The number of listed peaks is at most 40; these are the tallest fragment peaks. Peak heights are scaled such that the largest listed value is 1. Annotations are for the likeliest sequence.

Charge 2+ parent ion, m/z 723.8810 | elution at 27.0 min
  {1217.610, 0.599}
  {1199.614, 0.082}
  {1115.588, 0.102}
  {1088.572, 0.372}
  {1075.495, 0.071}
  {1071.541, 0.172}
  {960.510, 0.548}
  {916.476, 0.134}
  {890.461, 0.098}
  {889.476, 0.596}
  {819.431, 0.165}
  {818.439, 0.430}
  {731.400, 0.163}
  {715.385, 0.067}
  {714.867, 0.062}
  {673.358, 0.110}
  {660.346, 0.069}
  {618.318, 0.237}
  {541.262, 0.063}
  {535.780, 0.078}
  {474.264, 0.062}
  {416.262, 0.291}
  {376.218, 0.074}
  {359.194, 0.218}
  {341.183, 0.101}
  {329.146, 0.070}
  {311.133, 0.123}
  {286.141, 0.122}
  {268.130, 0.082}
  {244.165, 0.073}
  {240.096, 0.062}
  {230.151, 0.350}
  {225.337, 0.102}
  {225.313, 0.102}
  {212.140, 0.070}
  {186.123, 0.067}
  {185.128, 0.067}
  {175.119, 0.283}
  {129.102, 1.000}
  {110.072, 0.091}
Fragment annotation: 175.119: y1 +R, 416.262: y3 +QL, 618.318: y5 +SD, 731.400: y6 +L, 818.439: y7 +S, 889.476: y8 +A, 960.510: y9 +A, 1088.572: y10 +Q, 1217.610: y11 +E, 673.358: y12++ +K, 230.151: b2 +TK, 359.194: b3 +E, 916.476: b9, 1071.541: y10-NH3, 535.780: y10-H2O++, 1199.614: y11-H2O, 212.140: b2-H2O, 341.183: b3-H2O, 541.262: b5-NH3, 311.133: int. EQA-H2O, 329.146: int. EQA
Best match: TKEQAASLSDQLR
Match probability: 99%
Elemental formula: C59H103N19O23
Calculated monoisotopic mass: 1445.7474 Da
Error: +0.0 ppm
Cleavages seen: 11 of 12
Source protein: uroporphyrinogen-III C-methyltransferase (OGH68_20800, A0ABY6I9I9)
Residues: 281-293
Species: Streptomyces peucetius
Precursor neutral mass: 1445.747 Da
Order not shown by the fragments: Q11-L12

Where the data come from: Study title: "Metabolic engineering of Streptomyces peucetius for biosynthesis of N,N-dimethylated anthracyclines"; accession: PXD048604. The sample was sourced from Streptomyces peucetius subsp. caesius. The proteins had been digested by trypsin. How were the spectra acquired? On Q Exactive HF, using HCD.